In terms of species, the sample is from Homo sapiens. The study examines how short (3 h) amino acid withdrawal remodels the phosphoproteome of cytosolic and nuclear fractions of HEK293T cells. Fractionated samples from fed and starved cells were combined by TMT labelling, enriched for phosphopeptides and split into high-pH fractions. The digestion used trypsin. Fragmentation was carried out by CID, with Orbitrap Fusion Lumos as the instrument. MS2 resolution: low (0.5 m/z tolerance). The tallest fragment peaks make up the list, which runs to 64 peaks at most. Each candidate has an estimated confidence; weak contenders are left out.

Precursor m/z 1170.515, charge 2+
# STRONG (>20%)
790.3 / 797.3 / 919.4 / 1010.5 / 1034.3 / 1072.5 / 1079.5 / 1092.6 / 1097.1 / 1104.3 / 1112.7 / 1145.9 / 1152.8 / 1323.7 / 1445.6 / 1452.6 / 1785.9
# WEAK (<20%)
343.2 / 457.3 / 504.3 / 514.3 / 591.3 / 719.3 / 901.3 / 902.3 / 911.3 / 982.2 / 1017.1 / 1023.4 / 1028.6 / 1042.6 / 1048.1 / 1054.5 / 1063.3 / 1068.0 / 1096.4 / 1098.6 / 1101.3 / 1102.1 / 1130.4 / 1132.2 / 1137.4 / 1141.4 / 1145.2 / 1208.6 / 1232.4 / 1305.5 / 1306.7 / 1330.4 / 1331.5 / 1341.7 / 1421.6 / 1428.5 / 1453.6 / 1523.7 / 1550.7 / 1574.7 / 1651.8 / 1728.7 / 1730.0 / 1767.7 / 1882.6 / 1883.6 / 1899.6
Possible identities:
1. [TMT6plex]-LNGPGENVS[Phospho]EDEAQSSNQR | 0.99
Calculated monoisotopic mass: 2339.0230 Da
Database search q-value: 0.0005
From protein: La-related protein 1B (LARP1B, Q659C4)
Neutral mass: 2339.015 Da
Marked peaks: 504.3 y4; 591.3 y5; 719.3 y6; 790.3 y7; 919.4 y8; 1034.3 y9; 1330.4 y11; 343.2 b1; 457.3 b2; 514.3 b3; 797.3 b6; 911.3 b7; 1010.5 b8; 1306.7 b10; 1421.6 b11; 1550.7 b12; 901.3 y8-H2O; 1232.4 y11-H3PO4; 1331.5 y12-H3PO4; 1445.6 y13-H3PO4; 1574.7 y14-H3PO4; 1728.7 y16-H3PO4; 1785.9 y17-H3PO4; 1899.6 y18-H3PO4; 1079.5 b9-H3PO4; 1208.6 b10-H3PO4; 1323.7 b11-H3PO4; 1452.6 b12-H3PO4; 1523.7 b13-H3PO4; 1651.8 b14-H3PO4; 1453.6 b12-H3PO4 isotope